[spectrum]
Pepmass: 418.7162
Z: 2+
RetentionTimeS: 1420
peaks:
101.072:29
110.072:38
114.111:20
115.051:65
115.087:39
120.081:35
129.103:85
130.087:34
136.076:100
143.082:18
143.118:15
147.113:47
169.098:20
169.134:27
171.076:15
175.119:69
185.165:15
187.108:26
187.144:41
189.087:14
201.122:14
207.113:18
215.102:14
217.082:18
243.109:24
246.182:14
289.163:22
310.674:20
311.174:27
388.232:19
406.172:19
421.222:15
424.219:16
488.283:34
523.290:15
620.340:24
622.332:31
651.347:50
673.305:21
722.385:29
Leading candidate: (carb)-AAYNQVK
Confidence: confident
Mods: carbamylation on the N-terminus
Formula: C36H57N11O12
Cleavages seen: 5 of 6
Protein match: Cytochrome b-c1 complex subunit 2, mitochondrial (UQCRC2, P22695)
Organism: Homo sapiens
Identified fragments:
m/z 101.072: Q immonium
m/z 115.051: b1
m/z 129.103: y1-H2O
m/z 130.087: y1-NH3
m/z 136.076: Y immonium
m/z 147.113: y1
m/z 246.182: y2
m/z 406.172: internal YNQ
m/z 488.283: y4
m/z 651.347: y5
m/z 722.385: y6

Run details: Species sampled: Homo sapiens. Proteins were cut into peptides with trypsin. The method of fragmentation was HCD.